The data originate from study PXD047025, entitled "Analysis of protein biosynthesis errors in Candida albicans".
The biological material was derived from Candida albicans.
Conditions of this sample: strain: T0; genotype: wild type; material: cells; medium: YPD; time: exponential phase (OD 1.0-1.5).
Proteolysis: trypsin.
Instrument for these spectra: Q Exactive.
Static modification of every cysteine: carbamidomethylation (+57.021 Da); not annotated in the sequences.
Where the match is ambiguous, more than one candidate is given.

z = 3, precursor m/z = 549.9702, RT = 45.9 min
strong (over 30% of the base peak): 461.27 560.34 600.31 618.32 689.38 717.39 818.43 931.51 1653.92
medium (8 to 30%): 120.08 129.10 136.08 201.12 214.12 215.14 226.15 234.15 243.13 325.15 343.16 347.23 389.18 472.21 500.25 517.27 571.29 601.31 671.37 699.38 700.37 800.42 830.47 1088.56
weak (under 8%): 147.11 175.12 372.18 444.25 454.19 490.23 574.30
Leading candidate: KPYQTVLEEVNLSK
Certainty: high, 99%
Close rivals: n/a
Formula: C74H122N18O24
Monoisotopic mass: 1646.8879 Da
Precursor error: +0.5 ppm
Cleavages seen: 11 of 13
From protein: Mitochondrial 54S ribosomal protein YmL10/YmL18 (MRPL10, Q59ZI7)
Residues: 91-104
Observed mass: 1646.889 Da
Order taken from the database: K1-P2, Y3-Q4
Peak identities: y1-H2O at 129.10, immonium Y at 136.08, y1 at 147.11, internal-TV at 201.12, internal-VN at 214.12, internal-LE-CO at 215.14, b2 at 226.15, y2 at 234.15, internal-LE at 243.13, internal-EVN-H2O at 325.15, internal-EVN at 343.16, y3 at 347.23, internal-LEE at 372.18, y4-NH3 at 444.25, y4 at 461.27, internal-PYQT at 490.23, b4-NH3 at 500.25, b4 at 517.27, y5 at 560.34, b5-H2O at 600.31, b5 at 618.32, y6-H2O at 671.37, y6 at 689.38, b6-H2O at 699.38, b6-NH3 at 700.37, b6 at 717.39, y7-H2O at 800.42, y7 at 818.43, b7 at 830.47, y8 at 931.51, b9 at 1088.56